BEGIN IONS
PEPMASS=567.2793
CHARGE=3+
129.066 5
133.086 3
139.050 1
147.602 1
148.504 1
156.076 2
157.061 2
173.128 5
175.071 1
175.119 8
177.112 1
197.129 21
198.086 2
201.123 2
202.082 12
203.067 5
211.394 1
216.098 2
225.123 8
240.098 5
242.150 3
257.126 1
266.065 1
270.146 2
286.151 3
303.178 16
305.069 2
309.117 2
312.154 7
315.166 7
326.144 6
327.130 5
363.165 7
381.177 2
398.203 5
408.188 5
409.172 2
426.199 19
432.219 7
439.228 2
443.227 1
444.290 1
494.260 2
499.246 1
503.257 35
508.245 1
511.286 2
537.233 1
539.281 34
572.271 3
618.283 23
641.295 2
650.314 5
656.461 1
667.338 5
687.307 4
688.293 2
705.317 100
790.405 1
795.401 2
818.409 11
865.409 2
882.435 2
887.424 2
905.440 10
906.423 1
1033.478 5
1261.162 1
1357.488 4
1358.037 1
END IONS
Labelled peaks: {"173.128": "int IS-CO", "175.071": "int SD-CO", "175.119": "y1", "197.129": "a2", "198.086": "int QS-H2O", "201.123": "int IS", "202.082": "int SN", "203.067": "int SD", "216.098": "int QS", "225.123": "b2", "242.150": "int LQ", "257.126": "int QQ", "286.151": "y2-NH3", "303.178": "y2", "312.154": "b3", "315.166": "int ISN", "398.203": "a4", "408.188": "b4-H2O", "409.172": "b4-NH3", "426.199": "b4", "432.219": "y3", "443.227": "int SNLQ", "503.257": "y4", "508.245": "y9-H2O^2+", "511.286": "a5", "539.281": "b5", "572.271": "y10-H2O^2+", "618.283": "y5", "650.314": "b6-NH3", "667.338": "b6", "687.307": "y6-H2O", "688.293": "y6-NH3", "705.317": "y6", "795.401": "b7", "818.409": "y7", "865.409": "b8-NH3", "882.435": "b8", "887.424": "y8-H2O", "905.440": "y8", "1033.478": "y9"}
Putative peptide: [-17.0265]-QISNLQQSISDAEQR (prob. 99%)
Modified residues: cyclisation to pyroglutamate on the N-terminus
Chemical formula: C69H114N22O28
Calculated monoisotopic mass: 1698.8173 Da
Precursor mass error: -0.7 ppm
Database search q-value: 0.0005
Species: Homo sapiens
Precursor neutral mass: 1698.816 Da
Order not shown by the fragments: Q1-I2

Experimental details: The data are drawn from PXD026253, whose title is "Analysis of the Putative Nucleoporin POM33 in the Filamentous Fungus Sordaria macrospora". The sample was sourced from Sordaria macrospora. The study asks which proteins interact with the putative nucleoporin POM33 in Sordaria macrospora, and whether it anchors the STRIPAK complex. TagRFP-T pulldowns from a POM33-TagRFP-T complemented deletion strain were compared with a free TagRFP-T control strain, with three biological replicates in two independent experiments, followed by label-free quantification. Conditions of this sample: material: mycelium; medium: biomalt maize medium (BMM), liquid; time: 3 days growth; extract: anti-TagRFP-T pulldown, in-gel tryptic digest. The digestion used trypsin. Mass spectrometer: Q Exactive HF. Note that fragments of known charge are reported as if singly charged.